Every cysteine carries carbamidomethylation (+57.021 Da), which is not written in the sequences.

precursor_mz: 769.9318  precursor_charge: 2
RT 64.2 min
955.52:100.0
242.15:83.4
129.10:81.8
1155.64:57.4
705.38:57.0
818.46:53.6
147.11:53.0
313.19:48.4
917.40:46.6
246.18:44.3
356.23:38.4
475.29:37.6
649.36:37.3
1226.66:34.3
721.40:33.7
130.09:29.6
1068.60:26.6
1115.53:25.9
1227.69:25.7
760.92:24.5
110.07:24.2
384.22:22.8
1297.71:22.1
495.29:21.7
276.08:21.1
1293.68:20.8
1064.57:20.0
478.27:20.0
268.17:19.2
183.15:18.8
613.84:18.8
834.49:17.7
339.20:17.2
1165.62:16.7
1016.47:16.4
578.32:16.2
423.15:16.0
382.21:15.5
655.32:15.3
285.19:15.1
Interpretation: AGLAASLHLTETQVK (very strong)
Modified residues: none
Formula: C67H115N19O22
Monoisotopic mass: 1537.8464 Da
Matched intensity: 78%
Bonds covered: 11 of 14
From protein: Homeobox protein HMX3 (HMX3, A6NHT5)
Location: 258-272
Species: Homo sapiens
Neutral mass: 1537.849 Da
What each peak is:
955.52:100.0 y8
242.15:83.4 b3
129.10:81.8 y1-H2O
1155.64:57.4 y10
705.38:57.0 y6
818.46:53.6 y7
147.11:53.0 y1
313.19:48.4 b4
917.40:46.6 ?
246.18:44.3 y2
356.23:38.4 y3-H2O
475.29:37.6 y4
649.36:37.3 y12++
1226.66:34.3 ?
721.40:33.7 b8
130.09:29.6 y1-NH3
1068.60:26.6 y9
1115.53:25.9 ?
1227.69:25.7 ?
760.92:24.5 p-H2O++
110.07:24.2 imm(H)
384.22:22.8 b5
1297.71:22.1 y12
495.29:21.7 ?
276.08:21.1 ?
1293.68:20.8 b13
1064.57:20.0 b11
478.27:20.0 y8++
268.17:19.2 ?
183.15:18.8 ?
613.84:18.8 y11++
834.49:17.7 b9
339.20:17.2 ?
1165.62:16.7 b12
1016.47:16.4 ?
578.32:16.2 y10++
423.15:16.0 ?
382.21:15.5 ?
655.32:15.3 ?
285.19:15.1 a4

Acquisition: The sample was prepared from Homo sapiens. Conditions of this sample: method: label-free. Protease for the digest: trypsin. How were the ions fragmented? By HCD.